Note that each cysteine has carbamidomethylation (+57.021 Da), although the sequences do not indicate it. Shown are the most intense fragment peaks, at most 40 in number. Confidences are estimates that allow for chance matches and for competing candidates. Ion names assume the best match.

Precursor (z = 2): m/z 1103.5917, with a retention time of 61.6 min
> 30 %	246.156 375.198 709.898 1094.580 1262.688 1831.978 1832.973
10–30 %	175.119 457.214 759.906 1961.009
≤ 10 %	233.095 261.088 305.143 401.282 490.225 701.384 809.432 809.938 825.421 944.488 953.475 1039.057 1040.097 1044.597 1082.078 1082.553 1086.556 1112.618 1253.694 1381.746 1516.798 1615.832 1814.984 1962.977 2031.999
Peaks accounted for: 175.119 y1; 233.095 a2; 246.156 y2; 261.088 b2; 375.198 y3; 457.214 b4-H2O; 490.225 y4; 701.384 y12-NH3++; 709.898 y12++; 759.906 b13++; 809.432 b14++; 809.938 b14++ M+1; 825.421 y7; 944.488 b8; 953.475 y8; 1039.057 y18++; 1094.580 precursor-H2O++; 1253.694 b11; 1262.688 y11; 1381.746 b12; 1516.798 y13-NH3; 1615.832 y14-NH3; 1814.984 y16-H2O; 1831.978 b16; 1832.973 y16; 1961.009 b17
Matches:
1. EMLTVVDRPVLQHVVDEAR (0.99)
Modified residues: none
Molecular formula: C95H160N28O30S
Precursor mass error: +5.1 ppm
Order taken from the database: T4-D7, P9-L11

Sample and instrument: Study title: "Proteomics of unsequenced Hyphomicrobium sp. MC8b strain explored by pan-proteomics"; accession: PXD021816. The sample analysed here came from Hyphomicrobium sp. MC8b. The sample: strain: MC8b; material: cells; medium: mineral minimal medium; time: exponential phase; genome: PRJEB40967. The peptides result from digestion with trypsin. The instrument used was Q Exactive HF.